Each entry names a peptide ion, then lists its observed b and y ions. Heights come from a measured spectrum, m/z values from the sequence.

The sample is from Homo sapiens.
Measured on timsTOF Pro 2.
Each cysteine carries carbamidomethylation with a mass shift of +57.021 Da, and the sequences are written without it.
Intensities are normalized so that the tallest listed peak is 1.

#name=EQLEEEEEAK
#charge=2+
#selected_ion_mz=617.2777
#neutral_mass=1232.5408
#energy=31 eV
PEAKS
258.108 -- 0.26 b2+
347.193 -- 0.21 y3+
371.193 -- 0.31 b3+
476.235 -- 0.21 y4+
500.235 -- 0.25 b4+
605.278 -- 0.25 y5+
629.278 -- 0.21 b5+
734.320 -- 0.75 y6+
863.363 -- 1.00 y7+
976.447 -- 0.53 y8+
1016.405 -- 0.03 b8+
1104.505 -- 0.14 y9+
//

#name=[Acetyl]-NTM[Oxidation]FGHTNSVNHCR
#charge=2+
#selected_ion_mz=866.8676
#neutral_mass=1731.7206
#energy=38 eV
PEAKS
258.108 -- 0.79 b2+
586.251 -- 0.97 y4+
772.352 -- 1.00 y6+
847.340 -- 0.14 b7+
886.395 -- 0.55 y7+
//

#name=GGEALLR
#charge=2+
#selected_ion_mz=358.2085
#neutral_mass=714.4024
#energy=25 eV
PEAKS
288.203 -- 0.36 y2+
315.130 -- 0.16 b4+
401.287 -- 1.00 y3+
472.324 -- 0.08 y4+
541.298 -- 0.11 b6+
601.367 -- 0.81 y5+
//

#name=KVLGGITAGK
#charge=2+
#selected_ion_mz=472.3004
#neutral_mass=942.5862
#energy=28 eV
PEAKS
228.171 -- 0.04 b2+
275.171 -- 0.10 y3+
341.255 -- 0.09 b3+
398.276 -- 0.02 b4+
568.382 -- 0.04 b6+
603.346 -- 0.17 y7+
669.429 -- 0.24 b7+
716.430 -- 0.13 y8+
797.488 -- 0.27 b9+
815.499 -- 1.00 y9+
//

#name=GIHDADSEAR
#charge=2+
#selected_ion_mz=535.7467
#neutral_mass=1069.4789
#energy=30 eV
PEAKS
246.156 -- 0.31 y2+
308.172 -- 0.42 b3+
375.199 -- 0.39 y3+
423.199 -- 0.29 b4+
462.231 -- 0.24 y4+
494.236 -- 0.34 b5+
577.258 -- 0.54 y5+
609.263 -- 0.04 b6+
648.295 -- 0.77 y6+
763.322 -- 1.00 y7+
825.337 -- 0.21 b8+
900.381 -- 0.18 y8+
//

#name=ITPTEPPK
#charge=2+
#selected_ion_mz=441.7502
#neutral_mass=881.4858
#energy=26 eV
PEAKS
244.166 -- 0.08 y2+
341.218 -- 0.18 y3+
470.261 -- 0.13 y4+
571.309 -- 0.18 y5+
668.361 -- 1.00 y6+
769.409 -- 0.20 y7+
//

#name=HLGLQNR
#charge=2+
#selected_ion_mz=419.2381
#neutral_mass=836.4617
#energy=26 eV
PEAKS
251.150 -- 0.26 b2+
289.162 -- 0.05 y2+
308.172 -- 0.10 b3+
417.220 -- 0.04 y3+
421.256 -- 0.06 b4+
530.305 -- 0.06 y4+
549.314 -- 0.05 b5+
587.326 -- 0.74 y5+
663.357 -- 0.05 b6+
700.410 -- 1.00 y6+
//

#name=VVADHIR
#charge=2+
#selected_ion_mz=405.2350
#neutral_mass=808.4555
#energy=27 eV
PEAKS
288.203 -- 0.27 y2+
425.262 -- 0.26 y3+
522.267 -- 0.18 b5+
540.289 -- 0.16 y4+
611.326 -- 1.00 y5+
710.394 -- 0.27 y6+
//

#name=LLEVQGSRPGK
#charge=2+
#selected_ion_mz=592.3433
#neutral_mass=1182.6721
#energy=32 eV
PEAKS
227.175 -- 0.08 b2+
301.187 -- 0.15 y3+
356.218 -- 0.20 b3+
455.286 -- 0.13 b4+
457.288 -- 0.12 y4+
544.320 -- 0.12 y5+
583.345 -- 0.14 b5+
601.342 -- 1.00 y6+
727.398 -- 0.11 b7+
729.400 -- 0.87 y7+
828.469 -- 0.26 y8+
883.500 -- 0.10 b8+
957.511 -- 0.56 y9+
980.552 -- 0.08 b9+
1070.595 -- 0.09 y10+
//

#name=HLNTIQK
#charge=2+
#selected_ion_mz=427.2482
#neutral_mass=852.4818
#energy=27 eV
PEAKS
251.150 -- 0.52 b2+
275.171 -- 0.27 y2+
365.193 -- 0.28 b3+
388.255 -- 0.27 y3+
466.241 -- 1.00 b4+
489.303 -- 0.46 y4+
579.325 -- 0.45 b5+
603.346 -- 0.45 y5+
707.383 -- 0.28 b6+
716.430 -- 0.75 y6+
//

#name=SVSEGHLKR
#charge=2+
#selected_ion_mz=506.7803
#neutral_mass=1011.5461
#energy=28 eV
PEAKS
274.140 -- 0.07 b3+
303.214 -- 0.08 y2+
403.182 -- 0.06 b4+
416.298 -- 0.12 y3+
553.357 -- 0.16 y4+
597.263 -- 0.08 b6+
610.378 -- 0.21 y5+
710.347 -- 0.05 b7+
739.421 -- 0.14 y6+
826.453 -- 1.00 y7+
838.442 -- 0.06 b8+
925.521 -- 0.03 y8+
//

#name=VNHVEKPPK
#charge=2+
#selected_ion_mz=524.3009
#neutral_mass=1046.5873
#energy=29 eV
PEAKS
341.218 -- 1.00 y3+
351.178 -- 0.38 b3+
450.246 -- 0.59 b4+
469.313 -- 0.47 y4+
579.289 -- 0.47 b5+
598.356 -- 0.76 y5+
697.424 -- 0.81 y6+
707.383 -- 0.81 b6+
804.436 -- 0.68 b7+
834.483 -- 0.50 y7+
948.526 -- 0.08 y8+
//